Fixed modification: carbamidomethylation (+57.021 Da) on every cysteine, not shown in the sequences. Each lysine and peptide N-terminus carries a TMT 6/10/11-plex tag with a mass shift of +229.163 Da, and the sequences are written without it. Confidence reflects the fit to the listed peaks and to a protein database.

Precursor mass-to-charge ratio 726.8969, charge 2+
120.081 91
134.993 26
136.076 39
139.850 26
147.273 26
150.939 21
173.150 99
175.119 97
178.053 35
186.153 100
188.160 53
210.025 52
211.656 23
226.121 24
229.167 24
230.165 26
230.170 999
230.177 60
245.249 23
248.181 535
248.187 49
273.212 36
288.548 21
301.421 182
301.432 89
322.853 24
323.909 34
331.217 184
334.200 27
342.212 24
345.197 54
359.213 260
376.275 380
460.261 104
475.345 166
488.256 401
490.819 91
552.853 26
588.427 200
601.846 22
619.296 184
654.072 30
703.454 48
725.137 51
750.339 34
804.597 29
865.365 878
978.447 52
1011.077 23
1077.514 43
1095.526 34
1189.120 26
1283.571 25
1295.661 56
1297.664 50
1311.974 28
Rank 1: EEMMDIVK
Confidence in the match: 99%
Formula: C57[13C]8H111N11[15N]2O19S2; Calculated monoisotopic mass: 1451.7770 Da; Bonds covered: 7 of 7; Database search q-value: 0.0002; Protein match: A-type potassium channel modulatory protein KCNIP1 (Kcnip1, Q9JJ57); Taxon: Mus musculus; Measured neutral mass: 1451.779 Da; Order not shown by the fragments: none
Annotated peaks:
120.081 91 none
134.993 26 none
136.076 39 none
139.850 26 none
147.273 26 none
150.939 21 none
173.150 99 none
175.119 97 none
178.053 35 none
186.153 100 none
188.160 53 none
210.025 52 none
211.656 23 none
226.121 24 none
229.167 24 none
230.165 26 none
230.170 999 tag ion
230.177 60 none
245.249 23 none
248.181 535 none
248.187 49 none
273.212 36 none
288.548 21 none
301.421 182 none
301.432 89 none
322.853 24 none
323.909 34 none
331.217 184 a1
334.200 27 none
342.212 24 none
345.197 54 none
359.213 260 b1
376.275 380 y1
460.261 104 a2
475.345 166 y2
488.256 401 b2
490.819 91 none
552.853 26 none
588.427 200 y3
601.846 22 none
619.296 184 b3
654.072 30 none
703.454 48 y4
725.137 51 none
750.339 34 b4
804.597 29 none
865.365 878 b5
978.447 52 b6
1011.077 23 none
1077.514 43 b7
1095.526 34 none
1189.120 26 none
1283.571 25 none
1295.661 56 none
1297.664 50 none
1311.974 28 none

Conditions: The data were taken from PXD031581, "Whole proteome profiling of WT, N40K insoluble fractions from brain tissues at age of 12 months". The origin of the sample is Mus musculus. The sample: run type: fraction series; material: hippocampus; time: 12 months of age; extract: RIPA-insoluble fraction (8 M urea, 2% SDS); tmt mix: wild type and N40K transgenic; fraction: 36. The digesting enzyme was trypsin. MS instrument: Q Exactive HF | fragmentation: HCD.